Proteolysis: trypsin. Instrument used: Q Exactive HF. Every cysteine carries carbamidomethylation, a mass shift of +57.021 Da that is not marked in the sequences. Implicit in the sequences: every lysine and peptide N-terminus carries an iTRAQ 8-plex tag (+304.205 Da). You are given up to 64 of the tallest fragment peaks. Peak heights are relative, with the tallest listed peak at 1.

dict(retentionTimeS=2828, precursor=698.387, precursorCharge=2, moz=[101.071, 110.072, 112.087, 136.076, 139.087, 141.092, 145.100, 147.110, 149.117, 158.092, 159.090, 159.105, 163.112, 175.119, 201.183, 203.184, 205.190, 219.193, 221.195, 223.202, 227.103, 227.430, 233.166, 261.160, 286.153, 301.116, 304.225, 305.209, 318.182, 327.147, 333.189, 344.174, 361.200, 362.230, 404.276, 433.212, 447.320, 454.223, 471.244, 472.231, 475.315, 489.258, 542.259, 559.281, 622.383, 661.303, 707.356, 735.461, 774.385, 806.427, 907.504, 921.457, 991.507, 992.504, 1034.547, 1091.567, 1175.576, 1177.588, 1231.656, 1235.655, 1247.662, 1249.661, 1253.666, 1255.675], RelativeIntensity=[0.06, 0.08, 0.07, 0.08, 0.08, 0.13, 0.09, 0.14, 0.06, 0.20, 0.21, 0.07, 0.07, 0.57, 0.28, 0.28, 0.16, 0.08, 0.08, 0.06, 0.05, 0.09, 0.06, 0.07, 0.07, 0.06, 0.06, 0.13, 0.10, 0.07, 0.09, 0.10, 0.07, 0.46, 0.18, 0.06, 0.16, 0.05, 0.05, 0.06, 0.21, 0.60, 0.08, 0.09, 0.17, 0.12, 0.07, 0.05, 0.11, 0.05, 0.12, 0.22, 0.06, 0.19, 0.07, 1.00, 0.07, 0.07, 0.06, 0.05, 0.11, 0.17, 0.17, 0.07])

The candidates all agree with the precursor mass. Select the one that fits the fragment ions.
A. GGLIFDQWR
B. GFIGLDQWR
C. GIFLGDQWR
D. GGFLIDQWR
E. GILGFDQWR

Answer: C
Match counts for b and y ions: 6 for A, 8 for B, 12 for C, 6 for D and 8 for E.

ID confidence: 99%
Annotation:
175.119: y1+
361.200: y2+
489.258: y3+
661.303: y5+
774.385: y6+
921.457: y7+
1034.547: y8+
362.230: b1+
475.315: b2+
622.383: b3+
735.461: b4+
907.504: b6+
158.092: y1-NH3+
344.174: y2-NH3+
471.244: y3-H2O+
472.231: y3-NH3+
447.320: a2+
318.182: internal-FLG
101.071: Q immonium
112.087: R-NH3 immonium
159.090: W immonium
305.209: whole tag